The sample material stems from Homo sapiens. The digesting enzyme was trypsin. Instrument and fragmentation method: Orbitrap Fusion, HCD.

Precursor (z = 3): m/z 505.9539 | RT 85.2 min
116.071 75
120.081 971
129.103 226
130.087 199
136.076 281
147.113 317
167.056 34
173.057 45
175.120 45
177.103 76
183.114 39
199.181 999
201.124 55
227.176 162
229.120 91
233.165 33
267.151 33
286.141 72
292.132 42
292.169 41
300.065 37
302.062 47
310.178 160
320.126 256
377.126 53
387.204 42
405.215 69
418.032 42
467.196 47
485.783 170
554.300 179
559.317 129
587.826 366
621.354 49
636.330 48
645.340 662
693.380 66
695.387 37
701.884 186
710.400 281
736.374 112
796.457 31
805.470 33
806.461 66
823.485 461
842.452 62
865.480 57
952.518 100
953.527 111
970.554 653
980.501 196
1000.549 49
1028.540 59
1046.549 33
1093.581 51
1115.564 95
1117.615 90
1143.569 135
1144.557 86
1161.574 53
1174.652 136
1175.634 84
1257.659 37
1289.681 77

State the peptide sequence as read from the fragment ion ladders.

Precursor neutral mass is 1514.840 Da (m/z 505.9539, charge state 3+).

y-ion series, C-terminus onward, starting at 19.018 (water plus a proton):
y1 147.113: +128.095 = K
y2 310.178: +163.065 = Y
y4 554.300: +244.122 = possibly F + P, or L/I + M
y5 710.400: +156.100 = R
y6 823.485: +113.085 = L/I
y7 970.554: +147.069 = F
y8 1117.615: +147.061 = F
y9 1174.652: +57.037 = G
y10 1289.681: +115.029 = D
The last y ion falls 226.17 short of MH+, which corresponds to a mass that would fit L/I + L/I

That gives [226.17]DGFFLR[244.122]YK; these steps do not settle the rest. I and L are not distinguished.

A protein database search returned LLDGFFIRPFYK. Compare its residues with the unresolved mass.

226.17 = LL (calculated 226.168)
244.122 = PF (calculated 244.121)
Total: 1514.829 Da calculated, 1514.840 Da from the precursor.

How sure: high
Ions assigned: 147.11 (y1); 310.18 (y2); 554.30 (y4); 710.40 (y5); 823.49 (y6); 970.55 (y7); 485.78 (y7^2); 1117.62 (y8); 559.32 (y8^2); 1174.65 (y9); 587.83 (y9^2); 1289.68 (y10); 645.34 (y10^2); 701.88 (y11^2); 227.18 (b2); 129.10 (y1-H2O); 130.09 (y1-NH3); 292.17 (y2-H2O); 693.38 (y5-NH3); 806.46 (y6-NH3); 953.53 (y7-NH3); 636.33 (y10-H2O^2); 199.18 (a2); 173.06 (internal DG); 201.12 (internal LD-CO); 229.12 (internal LD); 286.14 (internal LDG); 320.13 (internal DGF); 467.20 (internal DGFF); 120.08 (immonium F); 136.08 (immonium Y)